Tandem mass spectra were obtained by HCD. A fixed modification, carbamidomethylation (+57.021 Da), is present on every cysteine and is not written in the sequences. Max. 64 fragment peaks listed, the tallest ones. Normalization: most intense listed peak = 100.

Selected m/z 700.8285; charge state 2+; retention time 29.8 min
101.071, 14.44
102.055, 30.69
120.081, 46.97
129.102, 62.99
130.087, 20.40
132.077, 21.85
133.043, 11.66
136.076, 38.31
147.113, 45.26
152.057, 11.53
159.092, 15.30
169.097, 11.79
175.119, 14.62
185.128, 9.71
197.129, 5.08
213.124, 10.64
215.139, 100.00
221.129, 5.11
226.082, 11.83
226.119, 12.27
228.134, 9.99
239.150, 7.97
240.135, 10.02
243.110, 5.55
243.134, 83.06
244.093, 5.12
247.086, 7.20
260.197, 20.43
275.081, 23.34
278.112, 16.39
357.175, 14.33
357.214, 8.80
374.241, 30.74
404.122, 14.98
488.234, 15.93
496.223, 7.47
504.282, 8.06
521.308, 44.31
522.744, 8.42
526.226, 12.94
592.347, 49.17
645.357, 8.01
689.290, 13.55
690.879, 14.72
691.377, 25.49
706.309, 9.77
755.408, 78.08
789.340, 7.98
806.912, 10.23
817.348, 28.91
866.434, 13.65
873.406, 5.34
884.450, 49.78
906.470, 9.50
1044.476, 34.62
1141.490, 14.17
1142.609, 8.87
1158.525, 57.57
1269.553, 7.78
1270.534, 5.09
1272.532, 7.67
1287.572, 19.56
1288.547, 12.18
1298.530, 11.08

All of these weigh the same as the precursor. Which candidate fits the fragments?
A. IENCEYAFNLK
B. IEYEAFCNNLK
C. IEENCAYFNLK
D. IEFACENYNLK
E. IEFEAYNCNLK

A

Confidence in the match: 0.99
Fragment assignments: 102.055 imm. E; 120.081 imm. F; 129.102 y1-H2O; 130.087 y1-NH3; 133.043 imm. C(cam); 136.076 imm. Y; 147.113 y1; 215.139 a2; 226.082 int EN-H2O; 228.134 int NL; 243.134 b2; 244.093 int EN; 247.086 int NC-CO; 260.197 y2; 275.081 int NC; 357.175 b3; 357.214 y3-NH3; 374.241 y3; 404.122 int ENC; 504.282 y4-NH3; 521.308 y4; 522.744 y8^2; 592.347 y5; 755.408 y6; 866.434 y7-H2O; 884.450 y7; 1044.476 y8; 1141.490 y9-NH3; 1158.525 y9; 1269.553 y10-H2O; 1270.534 y10-NH3; 1287.572 y10